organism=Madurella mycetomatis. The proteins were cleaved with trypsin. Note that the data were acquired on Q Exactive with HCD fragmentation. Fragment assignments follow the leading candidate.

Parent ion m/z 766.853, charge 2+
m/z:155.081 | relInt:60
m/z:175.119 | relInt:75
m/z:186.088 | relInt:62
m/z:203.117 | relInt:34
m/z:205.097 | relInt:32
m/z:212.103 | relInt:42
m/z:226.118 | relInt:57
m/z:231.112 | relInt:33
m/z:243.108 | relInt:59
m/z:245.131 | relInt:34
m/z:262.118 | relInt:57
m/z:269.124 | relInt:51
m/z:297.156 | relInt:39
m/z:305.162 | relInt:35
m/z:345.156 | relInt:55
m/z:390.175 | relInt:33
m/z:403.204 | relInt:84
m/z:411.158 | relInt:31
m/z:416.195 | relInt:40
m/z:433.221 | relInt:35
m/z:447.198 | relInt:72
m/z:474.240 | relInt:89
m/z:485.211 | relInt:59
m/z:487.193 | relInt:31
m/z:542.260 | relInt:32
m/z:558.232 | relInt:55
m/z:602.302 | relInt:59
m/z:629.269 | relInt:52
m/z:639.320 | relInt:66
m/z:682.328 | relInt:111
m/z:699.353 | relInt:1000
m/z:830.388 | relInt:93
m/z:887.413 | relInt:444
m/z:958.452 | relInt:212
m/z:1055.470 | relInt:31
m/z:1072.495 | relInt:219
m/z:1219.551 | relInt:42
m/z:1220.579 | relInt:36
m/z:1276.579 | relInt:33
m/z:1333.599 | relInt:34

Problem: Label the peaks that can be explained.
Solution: 175.119 is y1, 403.204 is y5, 474.240 is y6, 602.302 is y8, 699.353 is y9, 830.388 is y10, 887.413 is y11, 958.452 is y12, 1072.495 is y13, 1219.551 is y14, 1276.579 is y15, 1333.599 is y16, 682.328 is y9-NH3, 1055.470 is y13-NH3, 558.232 is b7-NH3, 629.269 is b8-NH3, 155.081 is int. PG, 186.088 is int. NA, 205.097 is int. GF, 226.118 is int. PGA, 243.108 is int. NAG, 262.118 is int. FN, 297.156 is int. PGAA, 390.175 is int. GFNA

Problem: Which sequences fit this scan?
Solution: GAAGGFNAGMPGAAGGGGR, 99%

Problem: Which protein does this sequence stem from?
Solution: Single-strand telomeric DNA-binding protein GBP2 (MMYC01_204957, A0A175W484), residues 149 to 167.

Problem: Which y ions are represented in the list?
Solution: y1, y5, y6, y8, y9, y10, y11, y12, y13, y14, y15 and y16.

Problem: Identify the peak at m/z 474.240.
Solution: mz=474.240; ion=y6; description=the last 6 residues (AGGGGR), charge 1+